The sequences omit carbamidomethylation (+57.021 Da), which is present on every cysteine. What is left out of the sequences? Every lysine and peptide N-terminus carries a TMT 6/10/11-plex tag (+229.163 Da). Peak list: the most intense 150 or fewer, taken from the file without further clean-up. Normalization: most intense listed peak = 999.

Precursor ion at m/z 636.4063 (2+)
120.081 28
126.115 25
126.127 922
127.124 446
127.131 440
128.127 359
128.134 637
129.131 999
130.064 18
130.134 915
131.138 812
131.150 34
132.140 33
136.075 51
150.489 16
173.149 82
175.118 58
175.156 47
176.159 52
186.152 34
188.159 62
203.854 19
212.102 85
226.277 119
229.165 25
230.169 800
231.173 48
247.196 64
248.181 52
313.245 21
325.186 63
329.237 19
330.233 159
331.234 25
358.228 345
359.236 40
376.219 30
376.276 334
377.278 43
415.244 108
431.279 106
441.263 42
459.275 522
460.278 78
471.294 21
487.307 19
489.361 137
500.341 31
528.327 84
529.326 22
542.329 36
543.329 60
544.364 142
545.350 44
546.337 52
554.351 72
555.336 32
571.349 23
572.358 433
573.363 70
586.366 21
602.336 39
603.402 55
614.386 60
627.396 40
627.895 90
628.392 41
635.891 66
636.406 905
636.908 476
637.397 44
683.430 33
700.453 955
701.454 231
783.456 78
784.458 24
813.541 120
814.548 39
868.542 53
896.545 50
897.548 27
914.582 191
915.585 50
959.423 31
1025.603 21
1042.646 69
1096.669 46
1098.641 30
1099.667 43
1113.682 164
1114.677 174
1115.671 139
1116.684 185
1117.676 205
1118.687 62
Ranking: {"QTLPNLK": "firm"}
Intensity explained: 82%; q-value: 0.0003; Source protein: UV radiation resistance-associated gene protein (UVRAG, Q9P2Y5); Residues: 449-455; Organism: Homo sapiens; Measured neutral mass: 1270.798 Da; Residues the ladder does not order: none
Marked peaks: reporter = 126.115 | reporter = 126.127 | reporter = 127.124 | reporter = 127.131 | reporter = 128.127 | reporter = 128.134 | reporter = 129.131 | reporter = 130.134 | reporter = 131.138 | reporter = 131.150 | reporter iso1 = 132.140 | internal PN = 212.102 | intact tag = 230.169 | intact tag iso1 = 231.173 | internal LPN = 325.186 | a1 = 330.233 | a1 iso1 = 331.234 | b1 = 358.228 | y1 = 376.276 | y1 iso1 = 377.278 | a2 = 431.279 | b2-H2O = 441.263 | b2 = 459.275 | b2 iso1 = 460.278 | y2 = 489.361 | a3 = 544.364 | b3-H2O = 554.351 | b3-NH3 = 555.336 | b3 = 572.358 | b3 iso1 = 573.363 | y3-NH3 = 586.366 | y3 = 603.402 | precursor-H2O++ = 627.396 | precursor-NH3++ = 627.895 | precursor-NH3++ iso1 = 628.392 | precursor++ = 636.406 | precursor++ iso1 = 636.908 | y4-NH3 = 683.430 | y4 = 700.453 | y4 iso1 = 701.454 | b5 = 783.456 | b5 iso1 = 784.458 | y5 = 813.541 | y5 iso1 = 814.548 | a6 = 868.542 | b6 = 896.545 | b6 iso1 = 897.548 | y6 = 914.582 | y6 iso1 = 915.585

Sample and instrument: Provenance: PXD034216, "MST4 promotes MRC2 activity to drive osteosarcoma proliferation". The biological source of the sample is Homo sapiens. The sample: strain: SaOS-2; material: osteosarcoma cells; tmt mix: MST4 overexpression and empty vector control, three replicates each. Cleaved with trypsin. Instrument and fragmentation method: Orbitrap Fusion, HCD.